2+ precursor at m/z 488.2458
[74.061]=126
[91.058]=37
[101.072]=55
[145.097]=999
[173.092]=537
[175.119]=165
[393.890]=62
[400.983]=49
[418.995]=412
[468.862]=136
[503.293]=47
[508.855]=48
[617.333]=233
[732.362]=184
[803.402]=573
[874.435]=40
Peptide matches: {"TAADNQTVR": "near certain, 99%"}
Modifications: none
Elemental formula: C38H66N14O16
Theoretical neutral mass: 974.4781 Da
Error: -1.1 ppm
Bond coverage: 6 of 8
Precursor neutral mass: 974.477 Da
Explained peaks: 74.06 a1, 101.07 imm Q, 145.10 a2, 173.09 b2, 175.12 y1, 503.29 y4, 617.33 y5, 732.36 y6, 803.40 y7, 874.44 y8

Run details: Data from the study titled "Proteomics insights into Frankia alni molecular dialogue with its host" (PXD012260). Biological source: Frankia alni ACN14a. The sample: strain: ACN14a. Digested with trypsin. Note that the instrument was Q Exactive.